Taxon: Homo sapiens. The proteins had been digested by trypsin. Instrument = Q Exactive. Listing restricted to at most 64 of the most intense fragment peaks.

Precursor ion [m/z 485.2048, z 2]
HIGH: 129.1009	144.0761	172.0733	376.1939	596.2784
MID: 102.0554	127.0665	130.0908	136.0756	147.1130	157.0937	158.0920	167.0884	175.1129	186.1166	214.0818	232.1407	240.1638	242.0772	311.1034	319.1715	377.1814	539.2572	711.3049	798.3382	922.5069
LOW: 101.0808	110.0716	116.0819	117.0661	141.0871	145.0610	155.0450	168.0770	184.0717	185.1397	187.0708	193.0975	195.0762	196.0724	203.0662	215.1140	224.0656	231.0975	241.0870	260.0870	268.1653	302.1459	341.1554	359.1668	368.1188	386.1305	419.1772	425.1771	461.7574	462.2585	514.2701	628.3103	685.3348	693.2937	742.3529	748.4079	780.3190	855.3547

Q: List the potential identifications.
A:
1. (cam)-GGSDGYGSGR (prob. 90%)

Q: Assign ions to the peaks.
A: 596.28 (y6) | 376.19 (y4) | 144.08 (a2) | 172.07 (b2) | 711.30 (y7) | 798.34 (y8) | 539.26 (y5) | 136.08 (Imm-Y) | 232.14 (y2) | 319.17 (y3) | 242.08 (internal-GSD-18) | 158.09 (y1-17) | 145.06 (internal-GS) | 855.35 (y9) | 260.09 (internal-GSD) | 359.17 (y4-17) | 215.11 (y2-17) | 117.07 (internal-GS-28) | 203.07 (internal-SD) | 302.15 (y3-17) | 419.18 (y9-18^2) | 693.29 (y7-18)

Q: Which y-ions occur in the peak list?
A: y2, y3, y4, y5, y6, y7, y8 and y9.